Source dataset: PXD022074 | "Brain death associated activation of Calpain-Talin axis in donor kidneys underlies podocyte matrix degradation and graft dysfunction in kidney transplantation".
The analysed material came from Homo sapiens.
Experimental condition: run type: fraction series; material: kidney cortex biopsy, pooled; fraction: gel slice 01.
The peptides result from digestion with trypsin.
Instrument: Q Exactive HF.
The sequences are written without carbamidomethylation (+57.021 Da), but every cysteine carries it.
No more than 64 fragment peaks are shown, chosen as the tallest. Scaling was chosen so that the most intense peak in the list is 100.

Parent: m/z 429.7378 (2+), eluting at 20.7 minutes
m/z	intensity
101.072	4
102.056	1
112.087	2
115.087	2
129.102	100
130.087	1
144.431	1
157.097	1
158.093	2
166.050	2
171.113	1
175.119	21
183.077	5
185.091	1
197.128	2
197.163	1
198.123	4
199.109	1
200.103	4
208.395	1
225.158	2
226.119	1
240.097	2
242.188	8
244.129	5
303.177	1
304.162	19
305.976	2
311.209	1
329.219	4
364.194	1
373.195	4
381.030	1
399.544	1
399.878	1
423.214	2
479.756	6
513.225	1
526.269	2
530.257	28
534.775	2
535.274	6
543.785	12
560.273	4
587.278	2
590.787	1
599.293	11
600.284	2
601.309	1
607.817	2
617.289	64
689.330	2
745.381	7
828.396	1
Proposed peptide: LKSPEER (probable, 95%)
Modified residues: none; Molecular formula: C36H63N11O13; Calculated monoisotopic mass: 857.4607 Da; Precursor error: +0.4 ppm; Bonds covered: 5 of 6; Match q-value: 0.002; Protein's organism: Homo sapiens; Measured neutral mass: 857.461 Da
Peak labels:
101.072	4	n/a
102.056	1	Imm-E
112.087	2	Imm-R-NH3
115.087	2	n/a
129.102	100	n/a
130.087	1	n/a
144.431	1	n/a
157.097	1	int(SP-CO)
158.093	2	y1-NH3
166.050	2	n/a
171.113	1	n/a
175.119	21	y1
183.077	5	n/a
185.091	1	int(SP)
197.128	2	n/a
197.163	1	n/a
198.123	4	n/a
199.109	1	n/a
200.103	4	n/a
208.395	1	n/a
225.158	2	b2-NH3
226.119	1	n/a
240.097	2	n/a
242.188	8	b2
244.129	5	n/a
303.177	1	n/a
304.162	19	y2
305.976	2	n/a
311.209	1	b3-H2O
329.219	4	b3
364.194	1	y6-H2O++
373.195	4	y6++
381.030	1	n/a
399.544	1	n/a
399.878	1	n/a
423.214	2	n/a
479.756	6	n/a
513.225	1	n/a
526.269	2	n/a
530.257	28	y4
534.775	2	n/a
535.274	6	n/a
543.785	12	n/a
560.273	4	n/a
587.278	2	n/a
590.787	1	n/a
599.293	11	n/a
600.284	2	n/a
601.309	1	n/a
607.817	2	n/a
617.289	64	y5
689.330	2	n/a
745.381	7	y6
828.396	1	n/a